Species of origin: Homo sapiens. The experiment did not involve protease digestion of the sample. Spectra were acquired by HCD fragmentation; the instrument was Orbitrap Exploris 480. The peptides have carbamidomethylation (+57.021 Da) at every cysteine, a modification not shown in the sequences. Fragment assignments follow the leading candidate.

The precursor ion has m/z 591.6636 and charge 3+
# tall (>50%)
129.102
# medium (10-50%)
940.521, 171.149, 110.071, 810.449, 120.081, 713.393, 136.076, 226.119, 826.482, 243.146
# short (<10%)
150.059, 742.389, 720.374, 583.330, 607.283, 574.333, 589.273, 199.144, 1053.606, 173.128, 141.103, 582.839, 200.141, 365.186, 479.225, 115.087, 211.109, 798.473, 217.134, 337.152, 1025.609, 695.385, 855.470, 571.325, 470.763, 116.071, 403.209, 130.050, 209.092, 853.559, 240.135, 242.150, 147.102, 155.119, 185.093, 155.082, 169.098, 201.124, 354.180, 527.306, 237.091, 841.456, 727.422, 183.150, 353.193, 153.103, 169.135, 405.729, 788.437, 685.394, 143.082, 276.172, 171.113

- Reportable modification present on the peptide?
  No, none to report.

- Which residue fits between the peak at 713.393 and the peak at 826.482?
  The peaks are 113.089 apart, matching leucine or isoleucine (L/I) with residue mass 113.084.

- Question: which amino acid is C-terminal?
  Methionine [M].

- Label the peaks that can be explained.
  150.059 [y1], 237.091 [y2], 365.186 [y3], 479.225 [y4], 607.283 [y5], 720.374 [y6], 199.144 [b2], 713.393 [b7], 826.482 [b8], 940.521 [b9], 470.763 [b9^2], 1053.606 [b10], 527.306 [b10^2], 589.273 [y5-18], 695.385 [b7-18], 171.149 [a2], 1025.609 [a10]

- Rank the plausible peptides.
  VVSRSPSLNLLQNKSM
Certainty: 0.99

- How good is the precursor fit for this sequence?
  A theoretical m/z of 591.6611 puts the error at +4.2 ppm.